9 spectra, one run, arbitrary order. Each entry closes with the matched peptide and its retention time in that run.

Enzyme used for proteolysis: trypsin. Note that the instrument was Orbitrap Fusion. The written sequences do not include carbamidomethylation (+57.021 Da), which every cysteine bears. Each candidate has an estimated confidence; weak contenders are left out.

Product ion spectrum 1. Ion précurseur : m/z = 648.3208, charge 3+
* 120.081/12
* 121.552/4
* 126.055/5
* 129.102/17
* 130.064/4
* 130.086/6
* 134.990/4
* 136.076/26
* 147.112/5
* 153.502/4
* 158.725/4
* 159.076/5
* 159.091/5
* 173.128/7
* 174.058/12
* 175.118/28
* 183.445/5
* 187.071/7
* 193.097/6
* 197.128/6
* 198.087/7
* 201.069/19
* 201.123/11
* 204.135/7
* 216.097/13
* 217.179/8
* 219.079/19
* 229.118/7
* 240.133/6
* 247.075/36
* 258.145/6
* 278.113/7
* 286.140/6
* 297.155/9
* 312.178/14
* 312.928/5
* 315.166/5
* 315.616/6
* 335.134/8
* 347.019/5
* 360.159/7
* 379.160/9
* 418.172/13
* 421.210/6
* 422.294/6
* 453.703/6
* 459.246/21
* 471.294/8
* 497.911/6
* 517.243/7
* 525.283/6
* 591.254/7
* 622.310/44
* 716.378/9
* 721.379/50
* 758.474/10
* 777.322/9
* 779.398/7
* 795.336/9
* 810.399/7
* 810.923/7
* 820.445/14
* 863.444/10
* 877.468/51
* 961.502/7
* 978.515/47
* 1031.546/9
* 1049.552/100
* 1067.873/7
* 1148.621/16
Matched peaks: 175.118 is y1 +R, 312.178 is y2 +H, 459.246 is y3 +F, 622.310 is y4 +Y, 721.379 is y5 +V, 820.445 is y6 +V, 877.468 is y7 +G, 978.515 is y8 +T, 1049.552 is y9 +A, 525.283 is y9 2+, 1148.621 is y10 +V, 247.075 is b2 +MD, 360.159 is b3 +L, 795.336 is b7, 1031.546 is y9-H2O, 777.322 is b7-H2O, 219.079 is a2, 159.076 is int(TG), 173.128 is int(TV-CO), 198.087 is int(NT-H2O), 201.123 is int(TV), 216.097 is int(NT), 229.118 is int(DL), 240.133 is int(TGV-H2O), 258.145 is int(TGV), 278.113 is int(YN), 286.140 is int(DLG), 297.155 is int(NTV-H2O), 315.166 is int(NTV), 335.134 is int(GYN), 379.160 is int(YNT), 120.081 is F immonium, 136.076 is Y immonium
Candidate: MDLGYNTVATGVVYFHR [99%]
RT: 39.2 min

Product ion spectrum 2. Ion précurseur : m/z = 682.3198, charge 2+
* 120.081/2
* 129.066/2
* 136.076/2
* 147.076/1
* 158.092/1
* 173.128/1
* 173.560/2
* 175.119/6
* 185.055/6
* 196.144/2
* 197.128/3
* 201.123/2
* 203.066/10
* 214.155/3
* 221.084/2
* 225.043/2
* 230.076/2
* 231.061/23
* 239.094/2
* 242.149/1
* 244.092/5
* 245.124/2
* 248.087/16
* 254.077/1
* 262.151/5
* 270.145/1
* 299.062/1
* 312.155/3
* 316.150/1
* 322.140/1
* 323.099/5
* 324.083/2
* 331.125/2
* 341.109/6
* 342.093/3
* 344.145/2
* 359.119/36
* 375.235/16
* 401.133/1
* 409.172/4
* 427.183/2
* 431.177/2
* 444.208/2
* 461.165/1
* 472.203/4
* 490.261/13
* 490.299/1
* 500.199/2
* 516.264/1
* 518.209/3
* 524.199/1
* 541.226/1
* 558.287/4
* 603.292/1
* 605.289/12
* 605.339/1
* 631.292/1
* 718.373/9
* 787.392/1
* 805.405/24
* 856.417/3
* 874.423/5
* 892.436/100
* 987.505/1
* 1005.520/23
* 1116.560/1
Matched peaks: 175.119 is y1 +R, 262.151 is y2 +S, 375.235 is y3 +I, 490.261 is y4 +D, 605.289 is y5 +D, 718.373 is y6 +L, 805.405 is y7 +S, 892.436 is y8 +S, 1005.520 is y9 +I, 231.061 is b2 +DD, 359.119 is b3 +Q, 472.203 is b4 +I, 158.092 is y1-NH3, 245.124 is y2-NH3, 787.392 is y7-H2O, 874.423 is y8-H2O, 987.505 is y9-H2O, 1116.560 is y10-NH3, 558.287 is y10-H2O 2+, 341.109 is b3-H2O, 342.093 is b3-NH3, 541.226 is b5-H2O, 203.066 is a2, 331.125 is a3, 444.208 is a4, 173.128 is int(IS-CO), 201.123 is int(IS), 214.155 is int(QI-CO), 242.149 is int(QI), 244.092 is int(DQ), 316.150 is int(SLD), 344.145 is int(LDD), 431.177 is int(SLDD)
Candidate: DDQISSLDDISR [99%]
RT: 35.6 min

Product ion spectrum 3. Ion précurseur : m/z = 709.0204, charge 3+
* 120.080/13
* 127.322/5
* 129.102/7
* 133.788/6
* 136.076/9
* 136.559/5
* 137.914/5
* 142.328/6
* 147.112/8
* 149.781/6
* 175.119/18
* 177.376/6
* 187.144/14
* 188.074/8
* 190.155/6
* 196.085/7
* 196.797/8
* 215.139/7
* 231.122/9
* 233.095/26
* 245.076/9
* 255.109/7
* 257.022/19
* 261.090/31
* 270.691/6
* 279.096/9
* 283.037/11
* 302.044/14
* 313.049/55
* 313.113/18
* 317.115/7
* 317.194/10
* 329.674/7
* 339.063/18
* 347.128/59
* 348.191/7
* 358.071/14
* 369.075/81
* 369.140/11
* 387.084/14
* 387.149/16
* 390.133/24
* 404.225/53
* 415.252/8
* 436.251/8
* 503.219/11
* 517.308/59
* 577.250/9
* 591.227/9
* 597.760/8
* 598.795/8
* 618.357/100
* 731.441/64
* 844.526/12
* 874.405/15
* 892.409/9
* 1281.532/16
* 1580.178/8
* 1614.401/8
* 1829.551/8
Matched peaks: 175.119 is y1 +R, 317.194 is y3 +AA, 404.225 is y4 +S, 517.308 is y5 +L, 618.357 is y6 +T, 731.441 is y7 +L, 844.526 is y8 +L, 261.090 is b2 +ME, 390.133 is b3 +E, 503.219 is b4 +I, 874.405 is b7 +QKD, 1281.532 is b10 +YDE, 233.095 is a2, 187.144 is int(LT-CO), 215.139 is int(LT), 245.076 is int(DE), 279.096 is int(DY), 415.252 is int(LTLS), 136.076 is Y immonium
Candidate: MEEIQKDYDELLTLSAAR [99%]
RT: 41.3 min

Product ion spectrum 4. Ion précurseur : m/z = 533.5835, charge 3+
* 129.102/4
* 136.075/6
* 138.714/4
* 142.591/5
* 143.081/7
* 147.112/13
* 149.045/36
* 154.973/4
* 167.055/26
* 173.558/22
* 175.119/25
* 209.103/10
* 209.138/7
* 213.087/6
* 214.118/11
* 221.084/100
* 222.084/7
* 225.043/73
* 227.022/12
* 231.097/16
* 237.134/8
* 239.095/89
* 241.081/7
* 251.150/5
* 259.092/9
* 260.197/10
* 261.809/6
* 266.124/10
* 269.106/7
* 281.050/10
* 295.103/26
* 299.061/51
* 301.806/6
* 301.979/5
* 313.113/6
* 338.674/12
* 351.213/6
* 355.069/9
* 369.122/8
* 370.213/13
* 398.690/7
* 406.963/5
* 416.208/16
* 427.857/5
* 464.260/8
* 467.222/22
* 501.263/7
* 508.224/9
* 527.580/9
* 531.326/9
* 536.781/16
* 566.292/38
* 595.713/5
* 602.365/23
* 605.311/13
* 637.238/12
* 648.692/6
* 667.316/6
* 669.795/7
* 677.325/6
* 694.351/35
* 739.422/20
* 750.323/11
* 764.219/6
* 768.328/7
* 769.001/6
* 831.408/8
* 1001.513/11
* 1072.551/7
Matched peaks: 175.119 is y1 +R, 467.222 is y3 +YE, 566.292 is y4 +V, 694.351 is y5 +Q, 831.408 is y6 +H, 416.208 is y6 2+, 1001.513 is y8 +GL, 501.263 is y8 2+, 1072.551 is y9 +A, 536.781 is y9 2+, 605.311 is y10 2+ +H, 259.092 is b2 +EE, 768.328 is b7, 677.325 is y5-NH3, 338.674 is y5-H2O 2+, 241.081 is b2-H2O, 637.238 is b6-H2O, 750.323 is b7-H2O, 508.224 is b9-H2O 2+, 231.097 is a2, 527.580 is p-H2O 3+, 266.124 is int(HAG), 136.075 is Y immonium
Candidate: EEMHAGLHQVYER [99%]
RT: 26.6 min

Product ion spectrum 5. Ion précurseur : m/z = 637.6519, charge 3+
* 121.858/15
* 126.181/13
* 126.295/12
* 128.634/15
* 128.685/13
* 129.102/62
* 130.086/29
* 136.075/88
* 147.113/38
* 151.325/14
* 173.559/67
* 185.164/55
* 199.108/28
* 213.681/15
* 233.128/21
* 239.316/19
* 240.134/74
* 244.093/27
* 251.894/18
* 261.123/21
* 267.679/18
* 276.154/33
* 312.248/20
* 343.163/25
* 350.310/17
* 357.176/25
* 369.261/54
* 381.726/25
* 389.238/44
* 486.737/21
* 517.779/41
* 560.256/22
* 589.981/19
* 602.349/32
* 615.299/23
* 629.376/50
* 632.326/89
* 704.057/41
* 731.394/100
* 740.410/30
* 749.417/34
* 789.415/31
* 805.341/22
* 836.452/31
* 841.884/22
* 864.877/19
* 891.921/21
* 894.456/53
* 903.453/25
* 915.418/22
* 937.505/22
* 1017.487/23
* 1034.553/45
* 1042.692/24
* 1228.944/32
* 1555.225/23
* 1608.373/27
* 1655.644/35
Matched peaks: 147.113 is y1 +K, 276.154 is y2 +E, 389.238 is y3 +L, 632.326 is y5 +NE, 731.394 is y6 +V, 894.456 is y7 +Y, 369.261 is b3 +LVR, 629.376 is b5 +PY, 789.415 is b6 +C, 903.453 is b7 +N, 1017.487 is b8 +N, 129.102 is y1-H2O, 130.086 is y1-NH3, 615.299 is y5-NH3, 185.164 is a2, 343.163 is int(VNE), 357.176 is int(NEL), 136.075 is Y immonium
Candidate: LVRPYCNNYVNELEK [99%]
RT: 32.3 min

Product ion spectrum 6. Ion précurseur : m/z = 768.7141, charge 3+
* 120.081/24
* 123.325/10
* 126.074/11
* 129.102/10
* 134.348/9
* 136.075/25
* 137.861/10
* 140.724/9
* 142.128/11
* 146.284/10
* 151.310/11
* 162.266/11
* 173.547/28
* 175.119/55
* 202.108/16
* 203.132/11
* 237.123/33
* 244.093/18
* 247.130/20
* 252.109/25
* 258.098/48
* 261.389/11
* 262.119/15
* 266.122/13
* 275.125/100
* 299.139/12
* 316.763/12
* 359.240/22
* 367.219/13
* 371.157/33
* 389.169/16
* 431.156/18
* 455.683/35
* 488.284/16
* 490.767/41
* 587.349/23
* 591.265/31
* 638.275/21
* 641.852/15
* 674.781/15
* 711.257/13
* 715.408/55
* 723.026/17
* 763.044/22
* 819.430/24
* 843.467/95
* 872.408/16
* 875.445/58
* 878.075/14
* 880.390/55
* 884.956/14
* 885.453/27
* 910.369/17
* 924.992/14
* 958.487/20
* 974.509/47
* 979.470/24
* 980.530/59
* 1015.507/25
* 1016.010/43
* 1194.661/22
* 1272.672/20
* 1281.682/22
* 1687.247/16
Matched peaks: 175.119 is y1 +R, 359.240 is y3 +AI, 488.284 is y4 +E, 587.349 is y5 +V, 715.408 is y6 +Q, 843.467 is y7 +Q, 980.530 is y8 +H, 490.767 is y8 2+, 1194.661 is y10 +TL, 1281.682 is y11 +S, 819.430 is y14 2+ +QDL, 884.956 is y15 2+ +M, 958.487 is y16 2+ +F, 1015.507 is y17 2+ +N, 723.026 is y18 3+ +H, 275.125 is b2 +HH, 389.169 is b3 +N, 910.369 is b7, 455.683 is b7 2+, 371.157 is b3-H2O, 247.130 is a2, 763.044 is p-NH3 3+, 244.093 is int(QD), 252.109 is int(HN), 262.119 is int(NF), 266.122 is int(HQ), 120.081 is F immonium, 885.453 is y15 2+ isotope, 1016.010 is y17 2+ isotope
Candidate: HHNFMQDLSTLHQQVEAIR [99%]
RT: 36.0 min

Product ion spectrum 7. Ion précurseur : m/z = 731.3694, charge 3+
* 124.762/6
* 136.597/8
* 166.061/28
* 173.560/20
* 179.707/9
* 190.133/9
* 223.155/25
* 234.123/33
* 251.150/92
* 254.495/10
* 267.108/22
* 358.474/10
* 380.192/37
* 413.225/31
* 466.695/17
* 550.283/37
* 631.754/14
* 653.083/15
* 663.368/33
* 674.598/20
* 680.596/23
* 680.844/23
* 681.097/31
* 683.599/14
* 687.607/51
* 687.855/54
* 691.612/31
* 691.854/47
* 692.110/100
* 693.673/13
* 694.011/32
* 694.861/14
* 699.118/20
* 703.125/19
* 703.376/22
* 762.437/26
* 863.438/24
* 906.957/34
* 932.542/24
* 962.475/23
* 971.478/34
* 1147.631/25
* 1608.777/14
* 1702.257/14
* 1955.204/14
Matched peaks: 413.225 is y3 +HTR, 550.283 is y4 +H, 663.368 is y5 +I, 762.437 is y6 +V, 932.542 is y8 +GL, 1147.631 is y10 +SQ, 863.438 is y15 2+, 906.957 is y16 2+ +S, 971.478 is y17 2+ +E, 693.673 is y18 3+ +H, 251.150 is b2 +LH, 380.192 is b3 +E, 962.475 is y17-H2O 2+, 223.155 is a2, 694.011 is y18 3+ isotope
Candidate: LHESPSEHQSQGLVIHHTR [99%]
RT: 24.1 min

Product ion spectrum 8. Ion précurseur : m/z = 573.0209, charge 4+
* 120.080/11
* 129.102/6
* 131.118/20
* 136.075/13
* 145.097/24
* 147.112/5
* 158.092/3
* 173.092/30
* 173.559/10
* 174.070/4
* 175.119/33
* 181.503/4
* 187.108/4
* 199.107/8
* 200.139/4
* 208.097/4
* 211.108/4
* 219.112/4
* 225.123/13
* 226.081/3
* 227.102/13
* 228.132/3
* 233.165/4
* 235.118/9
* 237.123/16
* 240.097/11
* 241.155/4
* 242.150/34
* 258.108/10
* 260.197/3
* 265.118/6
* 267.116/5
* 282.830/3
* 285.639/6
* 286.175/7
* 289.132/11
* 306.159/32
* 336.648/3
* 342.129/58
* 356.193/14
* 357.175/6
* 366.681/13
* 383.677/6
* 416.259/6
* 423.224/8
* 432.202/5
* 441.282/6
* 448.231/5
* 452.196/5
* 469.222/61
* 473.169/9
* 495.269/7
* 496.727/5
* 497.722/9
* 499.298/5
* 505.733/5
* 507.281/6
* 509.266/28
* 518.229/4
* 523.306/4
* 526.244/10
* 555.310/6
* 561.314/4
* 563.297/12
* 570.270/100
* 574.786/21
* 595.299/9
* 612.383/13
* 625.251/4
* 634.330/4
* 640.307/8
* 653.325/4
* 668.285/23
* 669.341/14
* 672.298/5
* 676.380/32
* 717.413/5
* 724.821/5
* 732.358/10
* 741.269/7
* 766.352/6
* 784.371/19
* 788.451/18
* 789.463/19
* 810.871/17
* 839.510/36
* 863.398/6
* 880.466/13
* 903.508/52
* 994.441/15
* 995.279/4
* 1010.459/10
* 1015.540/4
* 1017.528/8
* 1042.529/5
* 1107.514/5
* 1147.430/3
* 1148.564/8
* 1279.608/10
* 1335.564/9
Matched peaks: 175.119 is y1 +R, 306.159 is y2 +M, 469.222 is y3 +Y, 570.270 is y4 +T, 285.639 is y4 2+, 669.341 is y5 +V, 784.371 is y6 +D, 1010.459 is y8 +PE, 505.733 is y8 2+, 173.092 is b2 +TA, 286.175 is b3 +L, 634.330 is b6 +PHN, 880.466 is b8 +VF, 1017.528 is b9 +H, 509.266 is b9 2+, 1148.564 is b10 +M, 574.786 is b10 2+, 1279.608 is b11 +M, 640.307 is b11 2+, 810.871 is b14 2+ +PED, 158.092 is y1-NH3, 289.132 is y2-NH3, 452.196 is y3-NH3, 766.352 is y6-H2O, 383.677 is y6-H2O 2+, 496.727 is y8-H2O 2+, 145.097 is a2, 199.107 is int(PE-CO), 227.102 is int(PE), 235.118 is int(PH), 237.123 is int(TY-CO), 265.118 is int(TY), 342.129 is int(PED), 448.231 is int(PHNV), 473.169 is int(MPED), 595.299 is int(PHNVF), 732.358 is int(PHNVFH), 120.080 is F immonium, 136.075 is Y immonium
Candidate: TALPHNVFHMMPEDVTYMR [99%]
RT: 37.0 min

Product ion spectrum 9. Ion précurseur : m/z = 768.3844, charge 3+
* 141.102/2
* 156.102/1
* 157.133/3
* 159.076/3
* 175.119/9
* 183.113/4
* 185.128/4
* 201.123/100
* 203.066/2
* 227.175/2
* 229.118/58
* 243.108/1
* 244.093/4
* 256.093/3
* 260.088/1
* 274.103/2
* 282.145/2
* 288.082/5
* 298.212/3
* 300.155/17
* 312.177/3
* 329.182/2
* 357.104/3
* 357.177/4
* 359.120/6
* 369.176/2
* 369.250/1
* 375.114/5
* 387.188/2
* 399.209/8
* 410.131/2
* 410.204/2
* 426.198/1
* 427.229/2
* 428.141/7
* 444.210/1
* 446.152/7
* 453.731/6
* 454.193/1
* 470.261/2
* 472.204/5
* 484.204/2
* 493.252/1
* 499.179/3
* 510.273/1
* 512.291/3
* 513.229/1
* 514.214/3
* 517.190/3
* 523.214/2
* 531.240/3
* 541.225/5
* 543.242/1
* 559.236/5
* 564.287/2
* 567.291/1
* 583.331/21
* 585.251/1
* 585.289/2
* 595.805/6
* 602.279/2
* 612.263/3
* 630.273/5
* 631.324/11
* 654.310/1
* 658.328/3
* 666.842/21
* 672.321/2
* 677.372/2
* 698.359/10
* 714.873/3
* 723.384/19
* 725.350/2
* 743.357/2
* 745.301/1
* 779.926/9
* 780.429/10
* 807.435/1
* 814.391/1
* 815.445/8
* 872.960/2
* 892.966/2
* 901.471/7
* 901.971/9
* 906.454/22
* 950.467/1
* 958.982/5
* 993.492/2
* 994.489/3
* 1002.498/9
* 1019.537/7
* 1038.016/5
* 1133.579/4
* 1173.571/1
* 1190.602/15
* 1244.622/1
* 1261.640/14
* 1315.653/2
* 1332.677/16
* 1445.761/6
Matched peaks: 175.119 is y1 +R, 312.177 is y2 +H, 399.209 is y3 +S, 512.291 is y4 +L, 583.331 is y5 +A, 698.359 is y6 +D, 906.454 is y8 +HA, 453.731 is y8 2+, 1019.537 is y9 +L, 510.273 is y9 2+, 1133.579 is y10 +N, 567.291 is y10 2+, 1190.602 is y11 +G, 595.805 is y11 2+, 1261.640 is y12 +A, 631.324 is y12 2+, 1332.677 is y13 +A, 666.842 is y13 2+, 1445.761 is y14 +L, 723.384 is y14 2+, 779.926 is y15 2+ +L, 815.445 is y16 2+ +A, 872.960 is y17 2+ +D, 901.471 is y18 2+ +G, 958.982 is y19 2+ +D, 1002.498 is y20 2+ +S, 1038.016 is y21 2+ +A, 229.118 is b2 +DL, 300.155 is b3 +A, 387.188 is b4 +S, 559.236 is b6 +DG, 745.301 is b8 +DA, 1173.571 is y11-NH3, 1244.622 is y12-NH3, 1315.653 is y13-NH3, 658.328 is y13-NH3 2+, 714.873 is y14-NH3 2+, 950.467 is y19-NH3 2+, 993.492 is y20-H2O 2+, 282.145 is b3-H2O, 369.176 is b4-H2O, 484.204 is b5-H2O, 541.225 is b6-H2O, 201.123 is a2, 531.240 is a6, 157.133 is int(LA-CO), 159.076 is int(AS), 185.128 is int(LA), 203.066 is int(SD), 227.175 is int(LL), 243.108 is int(AGN), 244.093 is int(GDA), 256.093 is int(ASD-H2O), 260.088 is int(SDG), 274.103 is int(ASD), 288.082 is int(DGD), 298.212 is int(ALL), 357.177 is int(GDAL), 359.120 is int(DGDA), 369.250 is int(ALLA), 375.114 is int(SDGD), 780.429 is y15 2+ isotope, 901.971 is y18 2+ isotope
Candidate: DLASDGDALLAAGNLHADALSHR [99%]
RT: 38.8 min